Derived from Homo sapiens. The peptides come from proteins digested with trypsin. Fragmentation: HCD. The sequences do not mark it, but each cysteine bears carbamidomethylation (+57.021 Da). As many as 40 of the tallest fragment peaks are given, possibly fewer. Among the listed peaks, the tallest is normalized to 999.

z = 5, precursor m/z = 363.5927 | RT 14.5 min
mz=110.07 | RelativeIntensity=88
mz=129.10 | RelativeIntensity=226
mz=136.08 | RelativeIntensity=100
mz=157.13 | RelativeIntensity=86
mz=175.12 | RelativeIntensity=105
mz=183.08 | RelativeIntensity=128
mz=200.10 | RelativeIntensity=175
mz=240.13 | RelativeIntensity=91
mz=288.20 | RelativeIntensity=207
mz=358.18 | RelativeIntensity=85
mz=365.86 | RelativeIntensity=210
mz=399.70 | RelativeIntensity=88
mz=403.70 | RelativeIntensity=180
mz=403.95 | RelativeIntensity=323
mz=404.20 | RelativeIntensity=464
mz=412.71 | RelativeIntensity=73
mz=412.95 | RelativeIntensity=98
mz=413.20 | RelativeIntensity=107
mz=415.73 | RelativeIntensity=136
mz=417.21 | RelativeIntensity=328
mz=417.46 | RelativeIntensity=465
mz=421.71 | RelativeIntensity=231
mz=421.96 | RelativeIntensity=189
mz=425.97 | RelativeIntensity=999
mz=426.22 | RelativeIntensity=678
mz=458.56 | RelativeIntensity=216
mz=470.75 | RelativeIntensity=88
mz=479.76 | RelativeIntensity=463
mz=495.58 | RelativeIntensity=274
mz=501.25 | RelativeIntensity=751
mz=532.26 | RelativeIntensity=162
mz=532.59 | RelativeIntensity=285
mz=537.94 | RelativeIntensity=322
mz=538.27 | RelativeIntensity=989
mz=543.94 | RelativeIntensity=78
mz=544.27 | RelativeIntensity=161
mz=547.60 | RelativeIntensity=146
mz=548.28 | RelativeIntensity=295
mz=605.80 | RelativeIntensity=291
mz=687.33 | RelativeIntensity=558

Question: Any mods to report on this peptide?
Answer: The answer is no.

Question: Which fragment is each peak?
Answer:
imm(H): 110.07
imm(Y): 136.08
a(2): 157.13
y(1): 175.12
y(2): 288.20
y(8)^3: 365.86
y(9)^3: 404.20
y(6)^2: 415.73
y(10)^3: 458.56
y(7)-18^2: 470.75
y(7)^2: 479.76
y(11)^3: 501.25
y(12)^3: 543.94
y(8)^2: 548.28
y(9)^2: 605.80
y(10)^2: 687.33

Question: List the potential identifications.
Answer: LAQKYDHQREQELR (99%)

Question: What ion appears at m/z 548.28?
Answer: The ion at m/z 548.28 is y(8)^2, corresponding to the last 8 residues (HQREQELR), charge 2+.